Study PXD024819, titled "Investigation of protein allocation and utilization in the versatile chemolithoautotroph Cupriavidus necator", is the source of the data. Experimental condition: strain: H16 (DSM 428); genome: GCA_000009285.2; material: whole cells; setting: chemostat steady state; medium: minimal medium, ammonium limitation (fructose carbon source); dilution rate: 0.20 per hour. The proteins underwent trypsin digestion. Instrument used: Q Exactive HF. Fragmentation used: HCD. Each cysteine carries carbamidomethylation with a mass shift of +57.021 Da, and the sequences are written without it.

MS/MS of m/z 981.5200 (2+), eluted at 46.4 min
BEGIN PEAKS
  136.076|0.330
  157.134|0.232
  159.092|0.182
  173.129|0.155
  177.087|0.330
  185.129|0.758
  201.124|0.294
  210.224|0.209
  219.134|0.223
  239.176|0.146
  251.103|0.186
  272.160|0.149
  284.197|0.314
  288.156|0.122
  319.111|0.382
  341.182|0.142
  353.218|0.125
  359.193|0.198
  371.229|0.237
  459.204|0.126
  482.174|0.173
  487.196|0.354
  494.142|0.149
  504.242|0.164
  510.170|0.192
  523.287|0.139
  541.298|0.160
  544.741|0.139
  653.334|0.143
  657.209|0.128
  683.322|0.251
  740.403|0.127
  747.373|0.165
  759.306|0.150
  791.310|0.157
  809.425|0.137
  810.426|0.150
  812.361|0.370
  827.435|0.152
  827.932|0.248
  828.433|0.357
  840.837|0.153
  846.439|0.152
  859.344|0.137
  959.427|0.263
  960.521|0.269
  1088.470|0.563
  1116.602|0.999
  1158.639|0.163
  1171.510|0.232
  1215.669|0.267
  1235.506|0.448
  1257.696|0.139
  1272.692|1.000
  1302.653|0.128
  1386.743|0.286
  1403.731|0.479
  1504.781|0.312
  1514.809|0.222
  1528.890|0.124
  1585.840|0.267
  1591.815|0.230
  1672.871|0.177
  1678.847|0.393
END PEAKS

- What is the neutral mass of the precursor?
  Neutral mass = 2 × (m/z − 1.00728) = 1961.025 Da.

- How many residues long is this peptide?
  The peptide is 20 residues long.

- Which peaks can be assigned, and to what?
  y2+ at 177.087, y9+ at 960.521, y11+ at 1116.602, y12+ at 1215.669, y13+ at 1272.692, y14+ at 1403.731, y15+ at 1504.781, y16+ at 1591.815, y17+ at 1678.847, b2+ at 185.129, b3+ at 284.197, b4+ at 371.229, b8+ at 747.373, b9+ at 846.439, b12+ at 1158.639, b13+ at 1257.696, b14+ at 1386.743, b15+ at 1514.809, b16+ at 1585.840, b17+ at 1672.871, y3-H2O+ at 272.160, y4-H2O+ at 359.193, b4-H2O+ at 353.218, b6-H2O+ at 541.298, b9-H2O+ at 828.433, b17-H2O++ at 827.932, a2+ at 157.134, int. SL-CO at 173.129, int. SL at 201.124, int. SLS at 288.156

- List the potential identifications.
  #1 IAVSSTMGVGVRVEQASLSA | very high, 99%

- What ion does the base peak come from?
  m/z: 1272.692 | Ion: y13+ | Description: the last 13 residues (GVGVRVEQASLSA), charge 1+